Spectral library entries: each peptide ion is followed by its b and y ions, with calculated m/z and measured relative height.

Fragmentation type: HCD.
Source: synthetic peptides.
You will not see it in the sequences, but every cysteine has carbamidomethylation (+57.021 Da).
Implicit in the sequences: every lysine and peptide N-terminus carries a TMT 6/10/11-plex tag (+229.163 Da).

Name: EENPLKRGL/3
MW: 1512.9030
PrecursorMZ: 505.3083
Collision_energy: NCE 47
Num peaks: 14
132.102 4 y1+
189.123 2 y2+
345.224 10 y3+
359.213 38 b1+
456.813 10 y6++
488.255 65 b2+
513.835 6 y7++
578.356 6 y8++
585.350 2 b6++
602.298 100 b3+
699.351 7 b4+
702.482 2 y4+
812.435 9 b5+
912.619 5 y6+

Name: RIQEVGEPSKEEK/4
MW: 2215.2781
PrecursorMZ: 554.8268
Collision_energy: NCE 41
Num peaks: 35
193.639 10 b1++
250.181 2 b2++
314.211 8 b3++
376.276 27 y1+
378.732 37 b4++
386.271 7 b1+
392.573 8 y6+++
428.266 9 b5++
456.777 21 b6++
496.313 9 y4++
499.355 10 b2+
505.318 27 y2+
521.298 52 b7++
528.315 5 b10+++
539.829 22 y5++
569.825 9 b8++
571.330 6 b11+++
588.355 100 y6++
613.341 4 b9++
614.344 8 b12+++
627.414 3 b3+
634.361 33 y3+
652.877 4 y7++
681.387 66 y8++
730.922 12 y9++
756.457 14 b4+
795.443 5 y10++
855.525 5 b5+
856.491 5 b11++
859.472 3 y11++
912.546 11 b6+
916.014 4 y12++
921.012 3 b12++
1041.589 31 b7+
1225.674 4 b9+

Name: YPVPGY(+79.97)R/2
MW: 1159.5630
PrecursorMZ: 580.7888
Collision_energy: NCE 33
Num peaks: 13
175.119 27 y1+
286.615 2 y4++
384.676 2 y6++
393.234 100 b1+
418.149 1 y2+
475.170 1 y3+
490.286 6 b2+
572.223 37 y4+
589.355 51 b3+
671.291 4 y5+
743.429 4 b5+
768.344 91 y6+
986.459 7 b6+

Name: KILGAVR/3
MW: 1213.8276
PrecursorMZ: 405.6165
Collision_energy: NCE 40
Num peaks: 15
175.119 100 y1+
274.187 5 y2+
294.218 23 b1++
345.224 3 y3+
350.760 25 b2++
402.246 24 y4+
407.302 29 b3++
435.812 75 b4++
471.331 24 b5++
515.330 22 y5+
587.428 5 b1+
628.414 22 y6+
700.512 2 b2+
870.618 4 b4+
941.655 1 b5+

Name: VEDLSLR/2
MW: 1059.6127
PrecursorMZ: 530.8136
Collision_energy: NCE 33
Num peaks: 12
175.119 57 y1+
288.203 4 y2+
329.239 12 b1+
375.235 3 y3+
458.281 11 b2+
488.319 96 y4+
573.308 100 b3+
603.346 9 y5+
686.392 16 b4+
732.389 12 y6+
773.424 32 b5+
886.508 12 b6+

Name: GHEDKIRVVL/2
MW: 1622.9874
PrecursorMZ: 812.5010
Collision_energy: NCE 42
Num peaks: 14
231.170 16 y2+
287.192 55 b1+
424.251 25 b2+
478.845 34 y6++
513.293 22 b5++
553.293 35 b3+
569.835 19 b6++
599.424 17 y5+
647.885 49 b7++
668.320 100 b4+
746.954 16 b9++
956.682 78 y6+
1071.709 23 y7+
1337.810 16 y9+

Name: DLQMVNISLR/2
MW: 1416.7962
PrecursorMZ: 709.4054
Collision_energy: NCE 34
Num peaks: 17
175.119 93 y1+
288.203 7 y2+
345.197 100 b1+
375.235 14 y3+
458.281 39 b2+
488.319 6 y4+
586.340 71 b3+
602.362 20 y5+
701.430 32 y6+
717.380 81 b4+
816.449 67 b5+
832.471 43 y7+
930.492 90 b6+
960.530 47 y8+
1043.576 31 b7+
1073.614 94 y9+
1130.608 30 b8+

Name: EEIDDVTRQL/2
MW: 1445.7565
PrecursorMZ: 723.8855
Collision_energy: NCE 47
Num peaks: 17
132.102 5 y1+
260.160 6 y2+
359.213 42 b1+
416.262 7 y3+
488.255 60 b2+
517.309 7 y4+
594.309 2 b8++
601.339 18 b3+
616.378 36 y5+
716.366 36 b4+
731.405 20 y6+
831.393 100 b5+
846.432 7 y7+
930.462 10 b6+
959.516 4 y8+
1031.509 5 b7+
1088.558 3 y9+

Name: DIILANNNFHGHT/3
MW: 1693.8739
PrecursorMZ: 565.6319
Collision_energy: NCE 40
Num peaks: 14
120.066 4 y1+
226.106 2 y4++
257.124 10 y2+
314.146 17 y3+
345.197 48 b1+
451.205 12 y4+
458.281 99 b2+
571.365 100 b3+
598.273 3 y5+
684.449 33 b4+
712.316 1 y6+
755.486 11 b5+
826.359 1 y7+
869.529 3 b6+

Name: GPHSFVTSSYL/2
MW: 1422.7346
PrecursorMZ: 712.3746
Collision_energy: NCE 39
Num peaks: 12
132.102 3 y1+
287.192 7 b1+
295.165 25 y2+
378.206 100 b5++
427.740 67 b6++
478.264 26 b7++
521.303 34 b3+
521.780 8 b8++
608.335 36 b4+
755.404 40 b5+
854.472 27 b6+
955.520 6 b7+

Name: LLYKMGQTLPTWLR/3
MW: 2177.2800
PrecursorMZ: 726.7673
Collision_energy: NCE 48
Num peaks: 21
175.119 93 y1+
288.203 11 y2+
336.695 1 y5++
343.254 100 b1+
456.338 53 b2+
474.282 10 y3+
488.833 25 b4++
554.354 10 b5++
575.330 5 y4+
582.864 14 b6++
619.402 16 b3+
646.894 31 b7++
672.383 22 y5+
697.418 19 b8++
753.960 6 b9++
785.467 8 y6+
886.515 6 y7+
976.660 2 b4+
1014.573 2 y8+
1071.595 8 y9+
1202.635 7 y10+